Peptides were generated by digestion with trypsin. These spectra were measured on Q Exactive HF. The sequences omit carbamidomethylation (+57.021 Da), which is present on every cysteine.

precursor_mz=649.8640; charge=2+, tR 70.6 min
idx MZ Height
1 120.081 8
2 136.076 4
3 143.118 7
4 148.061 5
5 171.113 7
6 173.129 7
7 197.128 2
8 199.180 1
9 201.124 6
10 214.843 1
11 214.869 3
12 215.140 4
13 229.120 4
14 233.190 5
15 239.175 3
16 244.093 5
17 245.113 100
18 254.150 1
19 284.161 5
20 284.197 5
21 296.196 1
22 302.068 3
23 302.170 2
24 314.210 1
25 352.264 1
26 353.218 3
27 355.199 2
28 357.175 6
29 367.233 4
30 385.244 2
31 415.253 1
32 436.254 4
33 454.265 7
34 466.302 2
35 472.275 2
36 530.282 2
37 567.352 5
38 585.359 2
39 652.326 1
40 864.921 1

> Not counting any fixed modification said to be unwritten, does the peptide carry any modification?
No.

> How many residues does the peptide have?
The peptide is 12 residues long.

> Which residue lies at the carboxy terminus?
E (glutamate).

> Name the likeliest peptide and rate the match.
  AVITSLLDQIPE	99%

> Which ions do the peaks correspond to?
148.061	y1
245.113	y2
171.113	b2
284.197	b3
385.244	b4
472.275	b5
585.359	b6
367.233	b4-18
454.265	b5-18
567.352	b6-18
143.118	a2
173.129	internal SL-28
197.128	internal IT-18
201.124	internal SL
215.140	internal IT
229.120	internal LD
244.093	internal DQ
284.161	internal ITS-18
296.196	internal VIT-18
302.170	internal ITS
314.210	internal VIT
357.175	internal LDQ
415.253	internal ITSL

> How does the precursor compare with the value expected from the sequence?
Theory gives m/z 649.8637; the error is then +0.4 ppm.

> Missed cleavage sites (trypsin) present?
Zero.

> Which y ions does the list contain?
y1 and y2.

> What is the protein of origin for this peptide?
SEC24 homolog C, COPII coat complex component (Sec24c, G3X972), residues 598 to 609.